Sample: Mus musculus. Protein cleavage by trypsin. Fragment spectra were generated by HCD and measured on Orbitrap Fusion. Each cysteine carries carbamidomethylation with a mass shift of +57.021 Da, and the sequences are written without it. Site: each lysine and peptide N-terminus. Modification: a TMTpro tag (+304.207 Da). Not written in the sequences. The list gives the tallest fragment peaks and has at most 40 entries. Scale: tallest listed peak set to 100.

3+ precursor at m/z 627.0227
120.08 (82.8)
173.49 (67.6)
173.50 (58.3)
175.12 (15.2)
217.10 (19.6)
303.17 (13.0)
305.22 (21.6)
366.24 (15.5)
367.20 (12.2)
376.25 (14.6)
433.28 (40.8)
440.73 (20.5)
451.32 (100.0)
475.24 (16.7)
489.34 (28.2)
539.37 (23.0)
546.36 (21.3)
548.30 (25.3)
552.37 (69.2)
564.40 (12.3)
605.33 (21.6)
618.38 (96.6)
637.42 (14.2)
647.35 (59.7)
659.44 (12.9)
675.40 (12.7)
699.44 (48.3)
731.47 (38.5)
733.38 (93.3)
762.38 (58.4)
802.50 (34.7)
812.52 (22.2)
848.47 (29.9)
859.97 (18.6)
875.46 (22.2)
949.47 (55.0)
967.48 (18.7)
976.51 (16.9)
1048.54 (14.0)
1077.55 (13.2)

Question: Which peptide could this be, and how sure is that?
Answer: {"AIELATTLDGSLTNR": 0.99}

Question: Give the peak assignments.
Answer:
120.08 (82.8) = unknown
173.49 (67.6) = unknown
173.50 (58.3) = unknown
175.12 (15.2) = y1
217.10 (19.6) = unknown
303.17 (13.0) = unknown
305.22 (21.6) = intact tag
366.24 (15.5) = unknown
367.20 (12.2) = unknown
376.25 (14.6) = b1
433.28 (40.8) = unknown
440.73 (20.5) = unknown
451.32 (100.0) = unknown
475.24 (16.7) = unknown
489.34 (28.2) = b2
539.37 (23.0) = unknown
546.36 (21.3) = unknown
548.30 (25.3) = unknown
552.37 (69.2) = unknown
564.40 (12.3) = unknown
605.33 (21.6) = unknown
618.38 (96.6) = b3
637.42 (14.2) = unknown
647.35 (59.7) = y6
659.44 (12.9) = unknown
675.40 (12.7) = unknown
699.44 (48.3) = unknown
731.47 (38.5) = b4
733.38 (93.3) = unknown
762.38 (58.4) = y7
802.50 (34.7) = b5
812.52 (22.2) = unknown
848.47 (29.9) = unknown
859.97 (18.6) = unknown
875.46 (22.2) = y8
949.47 (55.0) = unknown
967.48 (18.7) = unknown
976.51 (16.9) = y9
1048.54 (14.0) = unknown
1077.55 (13.2) = y10

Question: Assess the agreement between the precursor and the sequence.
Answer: The calculated m/z is 627.0200, so the error is +4.2 ppm.

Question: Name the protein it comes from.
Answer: N-alpha-acetyltransferase 15, NatA auxiliary subunit (Naa15, Q80UM3), residues 782 to 796.

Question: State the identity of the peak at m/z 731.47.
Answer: m/z 731.47 represents b4, namely the first 4 residues (AIEL), charge 1+.

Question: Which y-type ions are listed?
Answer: y1, y6, y7, y8, y9 and y10.